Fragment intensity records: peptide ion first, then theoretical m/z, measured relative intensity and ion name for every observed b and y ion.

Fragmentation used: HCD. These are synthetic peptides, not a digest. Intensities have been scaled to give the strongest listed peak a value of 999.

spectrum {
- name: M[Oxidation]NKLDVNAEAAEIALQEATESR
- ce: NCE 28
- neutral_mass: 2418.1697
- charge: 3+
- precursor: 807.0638
Ion m/z	I	annotation
175.1190	144	y1
262.1510	346	y2
390.1806	69	b3
391.1936	213	y3
416.2051	117	b7^2+
451.7237	111	b8^2+
467.2354	85	y8^2+
492.2412	356	y4
516.2449	397	b9^2+
551.7635	749	b10^2+
563.2784	312	y5
587.2820	469	b11^2+
618.2916	70	b5
651.8033	703	b12^2+
692.3210	644	y6
708.3454	179	b13^2+
717.3600	151	b6
743.8640	214	b14^2+
800.4060	65	b15^2+
820.3795	916	y7
831.4029	97	b7
902.4400	130	b8
928.9565	85	b17^2+
933.4636	831	y8
1004.5007	999	y9
1031.4827	162	b9
1102.5198	187	b10
1117.5848	339	y10
1173.5569	100	b11
1246.6273	162	y11
1302.5995	300	b12
1317.6644	118	y12
1388.7015	71	y13
1415.6835	75	b13
}

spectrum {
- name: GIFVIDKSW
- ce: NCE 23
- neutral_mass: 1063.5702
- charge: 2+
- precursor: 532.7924
Ion m/z	I	annotation
171.1128	159	b2
205.0972	103	y1
292.1292	52	y2
318.1812	504	b3
324.6712	6	y5^2+
374.2054	15	y6^2+
417.2496	286	b4
420.2242	46	y3
430.7475	3	b8^2+
447.7396	642	y7^2+
504.2816	8	y8^2+
530.3337	78	b5
535.2511	307	y4
645.3607	18	b6
648.3351	999	y5
747.4036	477	y6
773.4556	22	b7
860.4876	119	b8
894.4720	407	y7
}

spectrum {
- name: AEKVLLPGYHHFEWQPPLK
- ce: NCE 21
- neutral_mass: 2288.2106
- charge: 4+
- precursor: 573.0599
Ion m/z	I	annotation
147.1128	12	y1
201.0870	27	b2
227.6548	23	y4^2+
271.1708	17	b5^2+
327.7129	157	b6^2+
329.1819	23	b3
357.2496	5	y3
376.2393	16	b7^2+
428.2504	23	b4
454.3024	129	y4
507.9331	38	b13^3+
522.7793	12	y8^2+
541.3344	326	b5
545.9404	999	y13^3+
569.9596	33	b14^3+
582.3610	14	y5
583.6351	28	y14^3+
591.3087	19	y9^2+
612.6458	75	b15^3+
623.3406	24	b11^2+
654.4185	283	b6
659.8382	24	y10^2+
697.0509	71	y17^3+
740.0651	10	y18^3+
741.3699	21	y11^2+
761.3961	32	b13^2+
768.4403	24	y6
769.8806	109	y12^2+
818.4070	649	y13^2+
854.4357	27	b14^2+
897.4828	9	y7
1044.5513	8	y8
}

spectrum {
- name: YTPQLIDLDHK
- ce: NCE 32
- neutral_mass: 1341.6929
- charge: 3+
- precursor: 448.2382
Ion m/z	I	annotation
142.5895	16	y2^2+
147.1128	148	y1
256.6450	103	y4^2+
265.1183	416	b2
284.1717	999	y2
314.1585	50	y5^2+
370.7005	39	y6^2+
399.1987	244	y3
427.2425	36	y7^2+
490.2296	121	b4
512.2827	334	y4
539.7982	526	y9^2+
590.3220	34	y10^2+
603.3137	103	b5
627.3097	929	y5
740.3937	525	y6
853.4778	694	y7
981.5364	165	y8
}

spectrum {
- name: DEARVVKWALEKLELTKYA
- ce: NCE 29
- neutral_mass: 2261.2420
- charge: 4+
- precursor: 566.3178
Ion m/z	I	annotation
236.6112	14	b4^2+
245.0768	203	b2
253.1183	447	y2
286.1454	37	b5^2+
298.1761	23	y5^2+
335.6796	39	b6^2+
362.6974	16	y6^2+
381.2133	143	y3
399.7271	78	b7^2+
419.2395	252	y7^2+
472.2150	78	b4
475.9331	36	b12^3+
482.2609	197	y4
488.9414	466	y12^3+
492.7667	584	b8^2+
513.6278	218	b13^3+
528.2853	254	b9^2+
531.6397	208	y13^3+
547.8082	119	y9^2+
556.6420	206	b14^3+
571.2834	229	b5
584.8273	58	b10^2+
594.3367	77	b15^3+
595.3450	506	y5
604.3503	588	y10^2+
628.0193	35	b16^3+
639.8688	999	y11^2+
649.3486	173	b11^2+
670.3519	849	b6
670.7176	426	b17^3+
673.3981	216	y17^3+
713.3961	428	b12^2+
716.4123	42	y18^3+
724.3876	297	y6
725.0720	82	b18^3+
732.9085	684	y12^2+
769.9381	84	b13^2+
796.9560	145	y13^2+
798.4468	630	b7
834.4594	45	b14^2+
837.4716	66	y7
891.0015	59	b15^2+
941.5253	105	b16^2+
}

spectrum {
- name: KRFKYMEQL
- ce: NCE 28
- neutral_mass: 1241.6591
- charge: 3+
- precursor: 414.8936
Ion m/z	I	annotation
132.1019	671	y1
260.1605	43	y2
285.2033	46	b2
362.2187	71	b5^2+
427.7389	516	b6^2+
432.2718	64	b3
492.2602	999	b7^2+
556.2895	802	b8^2+
560.3667	135	b4
723.4301	127	b5
854.4705	95	b6
983.5131	62	b7
}

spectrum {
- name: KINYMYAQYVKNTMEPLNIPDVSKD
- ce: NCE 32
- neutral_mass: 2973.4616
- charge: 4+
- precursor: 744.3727
Ion m/z	I	annotation
134.0448	22	y1
242.1863	26	b2
262.1397	111	y2
330.6636	301	y6^2+
349.1718	169	y3
356.2292	34	b3
387.2056	26	y7^2+
407.2018	14	b6^2+
442.7204	30	b7^2+
448.2402	143	y4
506.7497	13	b8^2+
519.2925	51	b4
539.9413	19	b13^3+
549.2955	131	y10^2+
563.2672	77	y5
588.2813	29	b9^2+
650.3331	100	b5
660.3199	999	y6
758.8845	46	b12^2+
772.3903	42	b19^3+
773.4039	95	y7
809.4083	116	b13^2+
813.3964	112	b6
874.9286	60	b14^2+
884.4335	97	b7
887.4469	168	y8
939.4499	224	b15^2+
987.9763	25	b16^2+
1000.5309	34	y9
1012.4921	96	b8
1044.5183	36	b17^2+
1097.5837	61	y10
1101.5398	55	b18^2+
1175.5554	52	b9
1274.6238	84	b10
}

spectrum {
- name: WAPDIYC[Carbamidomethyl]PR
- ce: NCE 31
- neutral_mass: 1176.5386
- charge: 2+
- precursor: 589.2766
Ion m/z	I	annotation
175.1190	53	y1
258.1237	157	b2
272.1717	81	y2
298.1365	13	y4^2+
432.2024	120	y3
460.7184	786	y7^2+
496.2369	21	y8^2+
595.2657	467	y4
708.3497	516	y5
823.3767	490	y6
920.4294	999	y7
991.4666	100	y8
}

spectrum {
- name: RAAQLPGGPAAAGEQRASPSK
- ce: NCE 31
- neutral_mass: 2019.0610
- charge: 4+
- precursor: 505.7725
Ion m/z	I	annotation
147.1128	54	y1
214.1242	87	b4^2+
228.1455	12	b2
234.1448	24	y2
270.6663	30	b5^2+
299.1826	71	b3
319.1927	20	b6^2+
331.1976	166	y3
347.7034	31	b7^2+
376.2141	26	b8^2+
387.2169	55	y7^2+
418.2296	30	y4
423.8897	176	y13^3+
424.7405	15	b9^2+
427.2412	999	b4
442.8969	19	y14^3+
451.7382	8	y8^2+
460.2591	9	b10^2+
480.2489	94	y9^2+
489.2667	17	y5
494.2549	704	y16^3+
495.7776	7	b11^2+
515.7675	174	y10^2+
540.3253	871	b5
551.2860	299	y11^2+
586.8046	256	y12^2+
625.3257	5	b20^3+
635.3309	430	y13^2+
645.3679	19	y6
663.8417	239	y14^2+
692.3524	550	y15^2+
694.3995	79	b7
740.8788	731	y16^2+
751.4210	210	b8
773.4265	45	y7
797.4208	7	y17^2+
902.4690	35	y8
959.4905	163	y9
1030.5276	159	y10
1101.5647	83	y11
1172.6018	32	y12
1269.6545	7	y13
1326.6760	7	y14
1383.6975	8	y15
}